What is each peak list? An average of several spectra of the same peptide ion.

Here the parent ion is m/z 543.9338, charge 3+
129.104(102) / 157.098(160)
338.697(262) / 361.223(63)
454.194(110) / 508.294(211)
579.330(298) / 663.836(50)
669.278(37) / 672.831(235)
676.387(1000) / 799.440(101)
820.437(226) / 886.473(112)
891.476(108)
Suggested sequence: GVEPSGPDAGSPAFSVR
Estimated probability: 0.99
Stretches of unproven order: G1-V2, P4-D8, G10-S11, S15-R17
Annotated peaks: y3 at 361.223, y4 at 508.294, y5 at 579.330, y6 at 676.387, y6++ at 338.697, y8 at 820.437, y9 at 891.476, y14++ at 672.831, b2 at 157.098, y14-H2O++ at 663.836, a2 at 129.104, internal-PSGPD at 454.194

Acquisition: Sample origin: Zea mays. Fragmentation used: CID.